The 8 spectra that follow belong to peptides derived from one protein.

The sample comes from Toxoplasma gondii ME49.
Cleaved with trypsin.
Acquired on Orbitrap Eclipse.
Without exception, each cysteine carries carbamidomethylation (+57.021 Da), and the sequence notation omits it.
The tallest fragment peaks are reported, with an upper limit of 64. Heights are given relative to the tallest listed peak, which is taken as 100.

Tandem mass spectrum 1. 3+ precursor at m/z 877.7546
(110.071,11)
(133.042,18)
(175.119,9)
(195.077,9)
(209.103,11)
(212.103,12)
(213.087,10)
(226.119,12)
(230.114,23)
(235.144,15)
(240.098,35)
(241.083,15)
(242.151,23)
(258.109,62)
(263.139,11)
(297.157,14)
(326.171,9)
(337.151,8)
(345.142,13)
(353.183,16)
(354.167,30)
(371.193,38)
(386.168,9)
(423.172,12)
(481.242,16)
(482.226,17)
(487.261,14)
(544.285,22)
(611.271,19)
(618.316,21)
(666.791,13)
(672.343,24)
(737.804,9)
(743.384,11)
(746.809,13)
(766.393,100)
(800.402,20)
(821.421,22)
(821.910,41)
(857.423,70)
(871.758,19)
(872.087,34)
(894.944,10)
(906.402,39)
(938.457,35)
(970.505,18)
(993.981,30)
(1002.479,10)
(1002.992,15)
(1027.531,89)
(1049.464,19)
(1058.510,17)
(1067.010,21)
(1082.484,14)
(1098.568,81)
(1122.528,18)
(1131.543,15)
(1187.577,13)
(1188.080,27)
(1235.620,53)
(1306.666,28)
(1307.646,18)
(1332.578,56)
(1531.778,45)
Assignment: QELQEQSEQPQAHAGLGGAGAGPSAGR
Conf.: 0.99
Peaks accounted for:
(110.071,11) <immonium H>
(133.042,18) <none>
(175.119,9) <y1+>
(195.077,9) <none>
(209.103,11) <int(AH)>
(212.103,12) <none>
(213.087,10) <none>
(226.119,12) <int(QP)>
(230.114,23) <a2+>
(235.144,15) <none>
(240.098,35) <b2-H2O+>
(241.083,15) <b2-NH3+>
(242.151,23) <int(LQ)>
(258.109,62) <b2+>
(263.139,11) <none>
(297.157,14) <int(PQA)>
(326.171,9) <none>
(337.151,8) <none>
(345.142,13) <int(EQS)>
(353.183,16) <b3-H2O+>
(354.167,30) <b3-NH3+>
(371.193,38) <b3+>
(386.168,9) <int(QEQ)>
(423.172,12) <none>
(481.242,16) <b4-H2O+>
(482.226,17) <b4-NH3+>
(487.261,14) <y5+>
(544.285,22) <y6+>
(611.271,19) <b5-NH3+>
(618.316,21) <y15++>
(666.791,13) <none>
(672.343,24) <y8+>
(737.804,9) <none>
(743.384,11) <y9+>
(746.809,13) <none>
(766.393,100) <y18++>
(800.402,20) <y10+>
(821.421,22) <y19-H2O++>
(821.910,41) <y19-NH3++>
(857.423,70) <y11+>
(871.758,19) <prec-H2O+++>
(872.087,34) <prec-NH3+++>
(894.944,10) <y20++>
(906.402,39) <none>
(938.457,35) <y21++>
(970.505,18) <y12+>
(993.981,30) <y22-NH3++>
(1002.479,10) <y22++>
(1002.992,15) <none>
(1027.531,89) <y13+>
(1049.464,19) <none>
(1058.510,17) <none>
(1067.010,21) <y23++>
(1082.484,14) <b9-H2O+>
(1098.568,81) <y14+>
(1122.528,18) <y24-NH3++>
(1131.543,15) <none>
(1187.577,13) <y25++>
(1188.080,27) <y25++ isotope>
(1235.620,53) <y15+>
(1306.666,28) <y16+>
(1307.646,18) <none>
(1332.578,56) <none>
(1531.778,45) <y18+>

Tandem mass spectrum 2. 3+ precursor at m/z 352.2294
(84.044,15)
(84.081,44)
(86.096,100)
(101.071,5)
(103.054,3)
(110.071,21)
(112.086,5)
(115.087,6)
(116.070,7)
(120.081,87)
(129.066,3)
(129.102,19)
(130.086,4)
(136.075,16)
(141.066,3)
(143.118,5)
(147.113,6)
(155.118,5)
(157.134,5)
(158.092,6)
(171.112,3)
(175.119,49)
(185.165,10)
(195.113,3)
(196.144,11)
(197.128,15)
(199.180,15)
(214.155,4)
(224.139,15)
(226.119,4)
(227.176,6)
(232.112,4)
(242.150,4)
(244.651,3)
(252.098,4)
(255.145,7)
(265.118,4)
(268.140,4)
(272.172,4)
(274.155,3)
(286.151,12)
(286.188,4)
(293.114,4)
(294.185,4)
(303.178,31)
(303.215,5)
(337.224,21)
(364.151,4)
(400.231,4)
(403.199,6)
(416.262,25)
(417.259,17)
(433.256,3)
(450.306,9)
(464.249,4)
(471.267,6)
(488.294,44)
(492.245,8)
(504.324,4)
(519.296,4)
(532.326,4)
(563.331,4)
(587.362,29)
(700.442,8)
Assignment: QLLLVANKR
Conf.: 0.99
Peaks accounted for:
(84.044,15) <immonium Q-NH3>
(84.081,44) <immonium K-NH3>
(86.096,100) <immonium L/I>
(101.071,5) <a1+>
(103.054,3) <none>
(110.071,21) <none>
(112.086,5) <immonium R-NH3>
(115.087,6) <none>
(116.070,7) <none>
(120.081,87) <none>
(129.066,3) <none>
(129.102,19) <none>
(130.086,4) <none>
(136.075,16) <none>
(141.066,3) <none>
(143.118,5) <int(VA-CO)>
(147.113,6) <none>
(155.118,5) <none>
(157.134,5) <none>
(158.092,6) <y1-NH3+>
(171.112,3) <int(VA)>
(175.119,49) <y1+>
(185.165,10) <none>
(195.113,3) <none>
(196.144,11) <none>
(197.128,15) <none>
(199.180,15) <int(LL-CO)>
(214.155,4) <a2+>
(224.139,15) <b2-H2O+>
(226.119,4) <none>
(227.176,6) <int(LL)>
(232.112,4) <none>
(242.150,4) <b2+>
(244.651,3) <y4++>
(252.098,4) <none>
(255.145,7) <none>
(265.118,4) <none>
(268.140,4) <none>
(272.172,4) <none>
(274.155,3) <none>
(286.151,12) <none>
(286.188,4) <y2-NH3+>
(293.114,4) <none>
(294.185,4) <y5++>
(303.178,31) <none>
(303.215,5) <y2+>
(337.224,21) <b3-H2O+>
(364.151,4) <none>
(400.231,4) <y3-NH3+>
(403.199,6) <none>
(416.262,25) <none>
(417.259,17) <y3+>
(433.256,3) <none>
(450.306,9) <b4-H2O+>
(464.249,4) <none>
(471.267,6) <y4-NH3+>
(488.294,44) <y4+>
(492.245,8) <none>
(504.324,4) <none>
(519.296,4) <none>
(532.326,4) <none>
(563.331,4) <none>
(587.362,29) <y5+>
(700.442,8) <y6+>

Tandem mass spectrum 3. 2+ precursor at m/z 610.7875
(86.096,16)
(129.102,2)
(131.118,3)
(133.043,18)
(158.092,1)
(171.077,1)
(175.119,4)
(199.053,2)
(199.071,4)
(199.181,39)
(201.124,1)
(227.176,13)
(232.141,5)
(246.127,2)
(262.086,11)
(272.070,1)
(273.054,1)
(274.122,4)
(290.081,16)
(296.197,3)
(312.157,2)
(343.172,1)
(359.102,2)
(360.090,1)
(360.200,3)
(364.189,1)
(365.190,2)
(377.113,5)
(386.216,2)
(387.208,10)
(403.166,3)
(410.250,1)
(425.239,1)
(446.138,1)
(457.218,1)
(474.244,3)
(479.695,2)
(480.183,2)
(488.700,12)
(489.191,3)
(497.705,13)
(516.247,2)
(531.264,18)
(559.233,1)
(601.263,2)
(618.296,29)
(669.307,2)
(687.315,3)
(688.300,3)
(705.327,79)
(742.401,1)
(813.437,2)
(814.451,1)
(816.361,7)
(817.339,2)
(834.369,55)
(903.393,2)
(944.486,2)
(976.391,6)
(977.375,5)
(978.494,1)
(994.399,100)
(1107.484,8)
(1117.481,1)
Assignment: LLCESSGNQGR
Conf.: 0.99
Peaks accounted for:
(86.096,16) <immonium L/I>
(129.102,2) <none>
(131.118,3) <none>
(133.043,18) <immonium C(cam)>
(158.092,1) <y1-NH3+>
(171.077,1) <none>
(175.119,4) <y1+>
(199.053,2) <none>
(199.071,4) <none>
(199.181,39) <a2+>
(201.124,1) <none>
(227.176,13) <b2+>
(232.141,5) <y2+>
(246.127,2) <int(LC-CO)>
(262.086,11) <int(CE-CO)>
(272.070,1) <int(CE-H2O)>
(273.054,1) <none>
(274.122,4) <int(LC)>
(290.081,16) <int(CE)>
(296.197,3) <none>
(312.157,2) <none>
(343.172,1) <y3-NH3+>
(359.102,2) <int(CES-H2O)>
(360.090,1) <none>
(360.200,3) <y3+>
(364.189,1) <none>
(365.190,2) <none>
(377.113,5) <int(CES)>
(386.216,2) <none>
(387.208,10) <b3+>
(403.166,3) <int(LCE)>
(410.250,1) <none>
(425.239,1) <none>
(446.138,1) <none>
(457.218,1) <y4-NH3+>
(474.244,3) <y4+>
(479.695,2) <none>
(480.183,2) <none>
(488.700,12) <y9-H2O++>
(489.191,3) <y9-NH3++>
(497.705,13) <y9++>
(516.247,2) <b4+>
(531.264,18) <y5+>
(559.233,1) <none>
(601.263,2) <y6-NH3+>
(618.296,29) <y6+>
(669.307,2) <none>
(687.315,3) <y7-H2O+>
(688.300,3) <y7-NH3+>
(705.327,79) <y7+>
(742.401,1) <none>
(813.437,2) <none>
(814.451,1) <none>
(816.361,7) <y8-H2O+>
(817.339,2) <y8-NH3+>
(834.369,55) <y8+>
(903.393,2) <none>
(944.486,2) <none>
(976.391,6) <y9-H2O+>
(977.375,5) <y9-NH3+>
(978.494,1) <none>
(994.399,100) <y9+>
(1107.484,8) <y10+>
(1117.481,1) <none>

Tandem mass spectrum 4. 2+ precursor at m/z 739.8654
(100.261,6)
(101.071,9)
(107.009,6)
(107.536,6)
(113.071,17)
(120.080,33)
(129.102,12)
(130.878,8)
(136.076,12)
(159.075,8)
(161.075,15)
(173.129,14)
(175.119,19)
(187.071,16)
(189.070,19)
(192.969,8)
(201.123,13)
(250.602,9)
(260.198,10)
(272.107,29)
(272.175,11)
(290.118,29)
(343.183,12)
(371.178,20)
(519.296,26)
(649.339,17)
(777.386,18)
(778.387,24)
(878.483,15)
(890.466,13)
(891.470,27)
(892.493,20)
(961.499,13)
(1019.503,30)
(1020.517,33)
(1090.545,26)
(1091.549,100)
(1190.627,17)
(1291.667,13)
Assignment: GMTVAELEEMQLK
Conf.: 0.99
Peaks accounted for:
(100.261,6) <none>
(101.071,9) <immonium Q>
(107.009,6) <none>
(107.536,6) <none>
(113.071,17) <none>
(120.080,33) <none>
(129.102,12) <y1-H2O+>
(130.878,8) <none>
(136.076,12) <none>
(159.075,8) <none>
(161.075,15) <a2+>
(173.129,14) <none>
(175.119,19) <none>
(187.071,16) <none>
(189.070,19) <b2+>
(192.969,8) <none>
(201.123,13) <none>
(250.602,9) <none>
(260.198,10) <y2+>
(272.107,29) <b3-H2O+>
(272.175,11) <none>
(290.118,29) <b3+>
(343.183,12) <none>
(371.178,20) <b4-H2O+>
(519.296,26) <y4+>
(649.339,17) <none>
(777.386,18) <y6+>
(778.387,24) <none>
(878.483,15) <none>
(890.466,13) <y7+>
(891.470,27) <none>
(892.493,20) <none>
(961.499,13) <none>
(1019.503,30) <y8+>
(1020.517,33) <none>
(1090.545,26) <y9+>
(1091.549,100) <none>
(1190.627,17) <none>
(1291.667,13) <none>

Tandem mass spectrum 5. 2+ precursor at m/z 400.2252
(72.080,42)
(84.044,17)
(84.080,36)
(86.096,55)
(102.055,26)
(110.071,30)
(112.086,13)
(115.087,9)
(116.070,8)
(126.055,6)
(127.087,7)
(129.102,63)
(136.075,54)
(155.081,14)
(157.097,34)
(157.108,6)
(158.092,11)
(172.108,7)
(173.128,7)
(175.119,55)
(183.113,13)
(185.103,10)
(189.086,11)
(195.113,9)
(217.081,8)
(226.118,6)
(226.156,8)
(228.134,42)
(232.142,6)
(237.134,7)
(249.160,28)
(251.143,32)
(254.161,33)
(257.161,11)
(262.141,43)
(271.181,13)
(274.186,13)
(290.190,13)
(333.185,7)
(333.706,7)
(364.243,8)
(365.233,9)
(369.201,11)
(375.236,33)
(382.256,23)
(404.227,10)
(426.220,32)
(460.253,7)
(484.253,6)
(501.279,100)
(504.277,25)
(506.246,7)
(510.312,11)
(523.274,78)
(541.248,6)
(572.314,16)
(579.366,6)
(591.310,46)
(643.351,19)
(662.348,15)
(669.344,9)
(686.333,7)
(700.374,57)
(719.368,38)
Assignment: VGAAPATGR
Conf.: 0.99
Peaks accounted for:
(72.080,42) <immonium V>
(84.044,17) <none>
(84.080,36) <none>
(86.096,55) <none>
(102.055,26) <none>
(110.071,30) <none>
(112.086,13) <immonium R-NH3>
(115.087,9) <none>
(116.070,8) <none>
(126.055,6) <none>
(127.087,7) <none>
(129.102,63) <a2+>
(136.075,54) <none>
(155.081,14) <none>
(157.097,34) <b2+>
(157.108,6) <y1-H2O+>
(158.092,11) <y1-NH3+>
(172.108,7) <none>
(173.128,7) <none>
(175.119,55) <y1+>
(183.113,13) <none>
(185.103,10) <none>
(189.086,11) <none>
(195.113,9) <none>
(217.081,8) <none>
(226.118,6) <none>
(226.156,8) <none>
(228.134,42) <b3+>
(232.142,6) <y2+>
(237.134,7) <none>
(249.160,28) <none>
(251.143,32) <y5++>
(254.161,33) <none>
(257.161,11) <none>
(262.141,43) <none>
(271.181,13) <none>
(274.186,13) <none>
(290.190,13) <none>
(333.185,7) <y3+>
(333.706,7) <none>
(364.243,8) <none>
(365.233,9) <none>
(369.201,11) <none>
(375.236,33) <none>
(382.256,23) <none>
(404.227,10) <y4+>
(426.220,32) <none>
(460.253,7) <none>
(484.253,6) <y5-NH3+>
(501.279,100) <y5+>
(504.277,25) <none>
(506.246,7) <none>
(510.312,11) <none>
(523.274,78) <none>
(541.248,6) <none>
(572.314,16) <y6+>
(579.366,6) <none>
(591.310,46) <none>
(643.351,19) <y7+>
(662.348,15) <none>
(669.344,9) <none>
(686.333,7) <none>
(700.374,57) <y8+>
(719.368,38) <none>
Probable second peptide in the scan: RPKPGASETVR (3+), giving 254.161 is b2+, 274.186 is y2+, 375.236 is y3+, 382.256 is b3+, 504.277 is y4+, 591.310 is y5+, 662.348 is y6+, 719.368 is y7+

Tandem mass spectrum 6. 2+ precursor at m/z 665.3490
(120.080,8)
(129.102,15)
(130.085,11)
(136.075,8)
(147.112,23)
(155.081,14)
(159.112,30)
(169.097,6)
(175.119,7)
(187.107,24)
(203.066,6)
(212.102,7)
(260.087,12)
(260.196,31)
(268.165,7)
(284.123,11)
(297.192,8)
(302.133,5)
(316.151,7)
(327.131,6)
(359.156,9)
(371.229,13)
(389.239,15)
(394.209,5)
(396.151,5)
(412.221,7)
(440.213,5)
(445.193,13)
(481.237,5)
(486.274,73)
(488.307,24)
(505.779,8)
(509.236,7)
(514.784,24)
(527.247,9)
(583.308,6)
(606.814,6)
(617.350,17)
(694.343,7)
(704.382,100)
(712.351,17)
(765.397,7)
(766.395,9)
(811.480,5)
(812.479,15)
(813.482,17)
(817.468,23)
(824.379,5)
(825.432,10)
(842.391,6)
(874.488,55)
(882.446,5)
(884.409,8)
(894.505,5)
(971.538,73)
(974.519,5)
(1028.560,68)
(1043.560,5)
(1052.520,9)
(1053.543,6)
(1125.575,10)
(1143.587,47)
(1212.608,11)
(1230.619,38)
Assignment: VSDGPGLSEVEIK
Conf.: 0.99
Peaks accounted for:
(120.080,8) <none>
(129.102,15) <y1-H2O+>
(130.085,11) <y1-NH3+>
(136.075,8) <none>
(147.112,23) <y1+>
(155.081,14) <int(GP)>
(159.112,30) <a2+>
(169.097,6) <b2-H2O+>
(175.119,7) <none>
(187.107,24) <b2+>
(203.066,6) <int(SD)>
(212.102,7) <int(GPG)>
(260.087,12) <int(SDG)>
(260.196,31) <y2+>
(268.165,7) <int(PGL)>
(284.123,11) <b3-H2O+>
(297.192,8) <none>
(302.133,5) <b3+>
(316.151,7) <int(SEV)>
(327.131,6) <int(DGPG)>
(359.156,9) <b4+>
(371.229,13) <y3-H2O+>
(389.239,15) <y3+>
(394.209,5) <none>
(396.151,5) <none>
(412.221,7) <none>
(440.213,5) <none>
(445.193,13) <int(SEVE)>
(481.237,5) <none>
(486.274,73) <y9++>
(488.307,24) <y4+>
(505.779,8) <y10-H2O++>
(509.236,7) <none>
(514.784,24) <y10++>
(527.247,9) <none>
(583.308,6) <int(PGLSEV)>
(606.814,6) <y12-H2O++>
(617.350,17) <y5+>
(694.343,7) <none>
(704.382,100) <y6+>
(712.351,17) <none>
(765.397,7) <none>
(766.395,9) <none>
(811.480,5) <none>
(812.479,15) <none>
(813.482,17) <none>
(817.468,23) <y7+>
(824.379,5) <b9-H2O+>
(825.432,10) <none>
(842.391,6) <b9+>
(874.488,55) <y8+>
(882.446,5) <none>
(884.409,8) <none>
(894.505,5) <none>
(971.538,73) <y9+>
(974.519,5) <none>
(1028.560,68) <y10+>
(1043.560,5) <none>
(1052.520,9) <none>
(1053.543,6) <none>
(1125.575,10) <y11-H2O+>
(1143.587,47) <y11+>
(1212.608,11) <y12-H2O+>
(1230.619,38) <y12+>

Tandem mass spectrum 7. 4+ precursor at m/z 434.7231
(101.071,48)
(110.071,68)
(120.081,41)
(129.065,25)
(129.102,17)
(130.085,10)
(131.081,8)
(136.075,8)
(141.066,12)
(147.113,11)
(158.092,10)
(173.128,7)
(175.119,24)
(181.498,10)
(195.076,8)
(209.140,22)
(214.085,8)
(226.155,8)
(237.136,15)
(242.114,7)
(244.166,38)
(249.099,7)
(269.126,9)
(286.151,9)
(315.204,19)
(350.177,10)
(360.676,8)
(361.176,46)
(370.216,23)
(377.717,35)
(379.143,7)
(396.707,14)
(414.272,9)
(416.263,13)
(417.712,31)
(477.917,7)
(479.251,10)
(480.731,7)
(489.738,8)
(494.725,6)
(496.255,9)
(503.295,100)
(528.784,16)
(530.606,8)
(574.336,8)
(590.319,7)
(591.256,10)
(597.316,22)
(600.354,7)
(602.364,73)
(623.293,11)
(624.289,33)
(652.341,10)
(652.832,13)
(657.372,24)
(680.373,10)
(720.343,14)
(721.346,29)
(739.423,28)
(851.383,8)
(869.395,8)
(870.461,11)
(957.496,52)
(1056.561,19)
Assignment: GAGTQQHVSMHVSLQR
Conf.: 0.99
Peaks accounted for:
(101.071,48) <a2+>
(110.071,68) <immonium H>
(120.081,41) <none>
(129.065,25) <b2+>
(129.102,17) <none>
(130.085,10) <none>
(131.081,8) <none>
(136.075,8) <none>
(141.066,12) <none>
(147.113,11) <none>
(158.092,10) <a3+>
(173.128,7) <none>
(175.119,24) <y1+>
(181.498,10) <none>
(195.076,8) <none>
(209.140,22) <int(HV-CO)>
(214.085,8) <none>
(226.155,8) <none>
(237.136,15) <int(HV)>
(242.114,7) <none>
(244.166,38) <none>
(249.099,7) <none>
(269.126,9) <b4-H2O+>
(286.151,9) <y2-NH3+>
(315.204,19) <none>
(350.177,10) <none>
(360.676,8) <none>
(361.176,46) <none>
(370.216,23) <y6++>
(377.717,35) <none>
(379.143,7) <none>
(396.707,14) <none>
(414.272,9) <none>
(416.263,13) <y3+>
(417.712,31) <none>
(477.917,7) <none>
(479.251,10) <y8++>
(480.731,7) <none>
(489.738,8) <none>
(494.725,6) <none>
(496.255,9) <none>
(503.295,100) <y4+>
(528.784,16) <y9++>
(530.606,8) <none>
(574.336,8) <none>
(590.319,7) <none>
(591.256,10) <none>
(597.316,22) <y10++>
(600.354,7) <none>
(602.364,73) <y5+>
(623.293,11) <none>
(624.289,33) <none>
(652.341,10) <y11-H2O++>
(652.832,13) <y11-NH3++>
(657.372,24) <none>
(680.373,10) <none>
(720.343,14) <none>
(721.346,29) <none>
(739.423,28) <y6+>
(851.383,8) <none>
(869.395,8) <none>
(870.461,11) <y7+>
(957.496,52) <y8+>
(1056.561,19) <y9+>
Probable second peptide in the scan: NPGWVAPK (2+), giving 147.113 is y1+, 244.166 is y2+, 315.204 is y3+, 414.272 is y4+, 600.354 is y5+, 657.372 is y6+

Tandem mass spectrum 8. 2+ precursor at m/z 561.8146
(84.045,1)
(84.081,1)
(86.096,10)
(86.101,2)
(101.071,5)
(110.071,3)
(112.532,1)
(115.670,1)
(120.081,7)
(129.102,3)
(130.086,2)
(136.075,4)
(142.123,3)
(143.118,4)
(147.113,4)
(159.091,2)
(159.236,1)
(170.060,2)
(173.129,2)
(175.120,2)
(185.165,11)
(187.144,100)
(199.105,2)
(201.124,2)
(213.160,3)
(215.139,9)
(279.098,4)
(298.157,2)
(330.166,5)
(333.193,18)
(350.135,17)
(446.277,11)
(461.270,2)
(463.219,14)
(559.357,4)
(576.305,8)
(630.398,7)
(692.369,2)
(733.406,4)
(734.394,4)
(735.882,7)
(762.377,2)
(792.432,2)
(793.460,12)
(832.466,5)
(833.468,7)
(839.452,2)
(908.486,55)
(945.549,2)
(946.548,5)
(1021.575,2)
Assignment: TIDYALLWK
Conf.: 0.99
Peaks accounted for:
(84.045,1) <none>
(84.081,1) <immonium K-NH3>
(86.096,10) <immonium L/I>
(86.101,2) <none>
(101.071,5) <none>
(110.071,3) <none>
(112.532,1) <none>
(115.670,1) <none>
(120.081,7) <none>
(129.102,3) <y1-H2O+>
(130.086,2) <y1-NH3+>
(136.075,4) <immonium Y>
(142.123,3) <none>
(143.118,4) <none>
(147.113,4) <y1+>
(159.091,2) <immonium W>
(159.236,1) <none>
(170.060,2) <none>
(173.129,2) <none>
(175.120,2) <none>
(185.165,11) <none>
(187.144,100) <a2+>
(199.105,2) <none>
(201.124,2) <none>
(213.160,3) <none>
(215.139,9) <b2+>
(279.098,4) <int(DY)>
(298.157,2) <none>
(330.166,5) <b3+>
(333.193,18) <y2+>
(350.135,17) <int(DYA)>
(446.277,11) <y3+>
(461.270,2) <none>
(463.219,14) <int(IDYA)>
(559.357,4) <y4+>
(576.305,8) <none>
(630.398,7) <y5+>
(692.369,2) <none>
(733.406,4) <none>
(734.394,4) <none>
(735.882,7) <none>
(762.377,2) <none>
(792.432,2) <none>
(793.460,12) <y6+>
(832.466,5) <none>
(833.468,7) <none>
(839.452,2) <none>
(908.486,55) <y7+>
(945.549,2) <none>
(946.548,5) <none>
(1021.575,2) <y8+>

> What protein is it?
Leucine rich repeat protein (TGME49_313370, A0A125YQX7).